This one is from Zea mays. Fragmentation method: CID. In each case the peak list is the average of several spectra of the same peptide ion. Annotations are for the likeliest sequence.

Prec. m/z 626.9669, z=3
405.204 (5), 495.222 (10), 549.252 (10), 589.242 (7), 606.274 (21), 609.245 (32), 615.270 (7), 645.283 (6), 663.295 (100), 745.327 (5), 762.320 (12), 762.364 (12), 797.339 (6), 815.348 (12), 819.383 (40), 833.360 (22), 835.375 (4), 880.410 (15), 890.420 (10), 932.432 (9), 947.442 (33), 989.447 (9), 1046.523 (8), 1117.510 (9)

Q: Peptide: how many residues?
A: It has 21 residues.

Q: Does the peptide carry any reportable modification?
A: Modifications to report: none.

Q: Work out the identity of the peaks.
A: 405.204 = y4; 549.252 = y6; 606.274 = y7; 663.295 = y8; 762.364 = y9; 819.383 = y10; 890.420 = y11; 947.442 = y12; 1046.523 = y13; 762.320 = b7; 833.360 = b8; 932.432 = b9; 989.447 = b10; 1117.510 = b12; 589.242 = y7-NH3; 645.283 = y8-H2O; 745.327 = y9-NH3; 615.270 = b6-H2O; 815.348 = b8-H2O

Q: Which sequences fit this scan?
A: MIGETTEAVGAGVGGGSSGNK
Probability: 99%
Lower-ranked matches: none